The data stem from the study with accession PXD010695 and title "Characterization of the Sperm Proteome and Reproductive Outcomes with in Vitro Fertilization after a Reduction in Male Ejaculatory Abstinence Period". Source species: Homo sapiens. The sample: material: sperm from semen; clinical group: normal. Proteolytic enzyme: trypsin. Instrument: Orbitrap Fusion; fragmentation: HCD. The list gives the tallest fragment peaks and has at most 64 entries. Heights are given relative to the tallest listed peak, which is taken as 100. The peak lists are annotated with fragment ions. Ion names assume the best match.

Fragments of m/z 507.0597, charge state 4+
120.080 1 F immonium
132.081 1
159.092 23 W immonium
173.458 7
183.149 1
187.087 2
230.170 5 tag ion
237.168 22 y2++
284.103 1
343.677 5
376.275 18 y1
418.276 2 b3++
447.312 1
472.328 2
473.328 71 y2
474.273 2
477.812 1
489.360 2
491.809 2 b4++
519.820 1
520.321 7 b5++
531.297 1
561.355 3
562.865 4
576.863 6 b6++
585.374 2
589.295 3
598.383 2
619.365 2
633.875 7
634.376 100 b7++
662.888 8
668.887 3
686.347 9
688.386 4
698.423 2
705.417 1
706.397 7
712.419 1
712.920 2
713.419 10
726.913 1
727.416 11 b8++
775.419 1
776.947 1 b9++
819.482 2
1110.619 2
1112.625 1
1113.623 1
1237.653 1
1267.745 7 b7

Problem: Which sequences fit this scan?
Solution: [+229.1629]-K[+229.1629]FTFGLDWVPK[+229.1629] (0.99)

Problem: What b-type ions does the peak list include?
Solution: b3, b4, b5, b6, b7, b8 and b9.

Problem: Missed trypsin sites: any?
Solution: n = 1; after K1.

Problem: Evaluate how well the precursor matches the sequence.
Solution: The m/z should be 507.0590 in theory, so the error is +1.4 ppm.

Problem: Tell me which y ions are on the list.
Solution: y1 and y2.